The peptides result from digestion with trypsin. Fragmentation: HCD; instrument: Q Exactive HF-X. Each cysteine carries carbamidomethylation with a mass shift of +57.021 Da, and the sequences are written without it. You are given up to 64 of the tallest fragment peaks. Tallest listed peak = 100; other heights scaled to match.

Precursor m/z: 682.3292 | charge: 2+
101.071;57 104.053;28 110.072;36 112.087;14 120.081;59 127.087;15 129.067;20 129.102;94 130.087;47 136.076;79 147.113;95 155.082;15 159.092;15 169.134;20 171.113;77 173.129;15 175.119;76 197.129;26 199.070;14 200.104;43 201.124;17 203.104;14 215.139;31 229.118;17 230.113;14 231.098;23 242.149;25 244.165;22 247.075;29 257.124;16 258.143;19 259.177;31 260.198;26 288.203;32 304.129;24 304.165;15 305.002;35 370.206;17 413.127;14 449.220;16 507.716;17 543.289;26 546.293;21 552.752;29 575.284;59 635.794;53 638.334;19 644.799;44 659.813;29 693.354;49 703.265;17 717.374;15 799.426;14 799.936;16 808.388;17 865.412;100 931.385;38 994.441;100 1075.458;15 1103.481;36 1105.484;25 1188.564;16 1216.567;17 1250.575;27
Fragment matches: 175.119 = y1 +R | 288.203 = y2 +I | 546.293 = y4 +EE | 693.354 = y5 +F | 808.388 = y6 +D | 865.412 = y7 +G | 994.441 = y8 +E | 1250.575 = y11 +GAQ | 171.113 = b2 +LG | 242.149 = b3 +A | 370.206 = b4 +Q | 1105.484 = y9-NH3 | 552.752 = y9-H2O^2 | 257.124 = int GAQ | 101.071 = immonium Q | 112.087 = immonium R-NH3 | 120.081 = immonium F
Assignment: LGAQEGDFEEIR
Certainty: 99%
Mods: none; Theoretical neutral mass: 1362.6416 Da; Precursor error: +1.7 ppm; Matched intensity: 36%; Stretches of unproven order: none